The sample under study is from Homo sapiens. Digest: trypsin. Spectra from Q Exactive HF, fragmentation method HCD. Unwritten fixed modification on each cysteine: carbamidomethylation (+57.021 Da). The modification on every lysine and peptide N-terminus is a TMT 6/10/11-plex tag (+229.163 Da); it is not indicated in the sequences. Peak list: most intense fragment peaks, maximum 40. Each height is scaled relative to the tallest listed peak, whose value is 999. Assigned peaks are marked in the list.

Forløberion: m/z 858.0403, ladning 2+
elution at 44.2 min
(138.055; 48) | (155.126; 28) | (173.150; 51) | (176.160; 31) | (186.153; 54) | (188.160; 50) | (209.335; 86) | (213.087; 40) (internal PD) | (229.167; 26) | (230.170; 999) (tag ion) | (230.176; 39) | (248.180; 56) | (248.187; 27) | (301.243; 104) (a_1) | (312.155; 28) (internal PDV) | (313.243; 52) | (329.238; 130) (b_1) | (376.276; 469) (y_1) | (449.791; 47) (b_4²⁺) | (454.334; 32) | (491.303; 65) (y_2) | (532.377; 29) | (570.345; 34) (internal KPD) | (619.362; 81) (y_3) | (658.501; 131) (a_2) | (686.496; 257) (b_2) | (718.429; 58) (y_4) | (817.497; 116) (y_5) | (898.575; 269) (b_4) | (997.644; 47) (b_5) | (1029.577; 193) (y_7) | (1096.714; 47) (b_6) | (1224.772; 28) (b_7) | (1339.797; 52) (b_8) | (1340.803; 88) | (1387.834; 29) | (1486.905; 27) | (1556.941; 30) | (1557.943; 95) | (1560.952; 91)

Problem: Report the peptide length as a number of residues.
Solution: A total of 9 residues.

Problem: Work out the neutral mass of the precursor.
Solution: 1714.066 Da. Working: subtract the proton mass 1.00728 from the m/z, then multiply by 2.

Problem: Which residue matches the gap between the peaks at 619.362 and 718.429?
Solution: Difference 99.067, in line with valine (V) (residue mass 99.068).

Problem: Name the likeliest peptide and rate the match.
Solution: VKPDVVQDK (secure)

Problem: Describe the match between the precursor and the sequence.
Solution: With a calculated m/z of 858.0372, the error comes to +3.7 ppm.

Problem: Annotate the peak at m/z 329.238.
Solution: m/z 329.238 corresponds to b_1, i.e. the first residue (V), charge 1+.

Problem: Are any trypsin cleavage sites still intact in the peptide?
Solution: Count: 0.